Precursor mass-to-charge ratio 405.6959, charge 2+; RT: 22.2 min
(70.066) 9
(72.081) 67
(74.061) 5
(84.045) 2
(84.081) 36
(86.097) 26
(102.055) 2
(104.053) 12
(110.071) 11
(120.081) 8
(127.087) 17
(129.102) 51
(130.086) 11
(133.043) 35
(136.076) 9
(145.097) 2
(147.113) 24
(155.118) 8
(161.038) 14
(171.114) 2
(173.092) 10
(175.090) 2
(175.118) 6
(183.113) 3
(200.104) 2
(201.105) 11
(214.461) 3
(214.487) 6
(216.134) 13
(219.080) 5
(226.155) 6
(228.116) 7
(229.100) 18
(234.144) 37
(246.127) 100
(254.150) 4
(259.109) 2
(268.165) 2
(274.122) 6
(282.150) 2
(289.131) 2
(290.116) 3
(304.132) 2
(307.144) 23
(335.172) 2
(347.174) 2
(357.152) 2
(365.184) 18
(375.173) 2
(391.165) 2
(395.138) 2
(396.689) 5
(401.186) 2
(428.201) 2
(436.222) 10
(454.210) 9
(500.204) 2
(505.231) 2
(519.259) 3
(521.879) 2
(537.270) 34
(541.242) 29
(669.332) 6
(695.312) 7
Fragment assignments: 147.113 is y_1 +K, 234.144 is y_2 +S, 365.184 is y_3 +M, 436.222 is y_4 +A, 537.270 is y_5 +T, 274.122 is b_2 +C[+57.0215]I, 375.173 is b_3 +T, 129.102 is y_1-H2O, 130.086 is y_1-NH3, 216.134 is y_2-H2O, 519.259 is y_5-H2O, 133.043 is a_1, 246.127 is a_2, 347.174 is a_3, 396.689 is parent-H2O²⁺, 145.097 is int TA-CO, 173.092 is int TA, 219.080 is int MS, 290.116 is int AMS, 304.132 is int TAM, 391.165 is int TAMS, 74.061 is imm(T), 84.081 is imm(K-NH3), 86.097 is imm(L/I), 104.053 is imm(M)
Likeliest peptide: C[+57.0215]ITAMSK
Est. probability: 99%
Alternative assignments: -
Mods: carbamidomethylation on C1
Matched intensity: 59%
Bond coverage: 5 of 6
Protein's organism: Dreissena polymorpha
Precursor neutral mass: 809.377 Da

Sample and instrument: The sample material stems from Dreissena polymorpha. Proteins were digested with trypsin. The instrument used was Q Exactive.